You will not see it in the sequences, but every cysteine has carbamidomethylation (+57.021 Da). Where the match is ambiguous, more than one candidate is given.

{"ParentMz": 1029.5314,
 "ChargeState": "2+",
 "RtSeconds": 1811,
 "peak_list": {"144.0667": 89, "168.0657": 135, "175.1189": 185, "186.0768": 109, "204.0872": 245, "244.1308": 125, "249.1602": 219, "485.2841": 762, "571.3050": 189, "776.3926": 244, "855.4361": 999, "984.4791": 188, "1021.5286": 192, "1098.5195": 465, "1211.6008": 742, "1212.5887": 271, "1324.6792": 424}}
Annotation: 175.1189 [y(1) +R] | 485.2841 [y(5)] | 855.4361 [y(9)] | 984.4791 [y(10) +E] | 1098.5195 [y(11) +N] | 1211.6008 [y(12) +L] | 1324.6792 [y(13) +I] | 249.1602 [a(2)] | 244.1308 [int KD]
Best match: YIKDDVILNEPSADAPAAR (0.90)
Modified residues: none; Cleavages seen: 7 of 18; From protein: Integral membrane protein 2B (Itm2b, O89051)

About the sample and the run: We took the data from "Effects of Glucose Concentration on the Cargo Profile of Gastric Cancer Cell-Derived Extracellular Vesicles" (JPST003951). Sample organism: Mus musculus. Peptides were generated by digestion with trypsin. Acquisition was done on Q Exactive.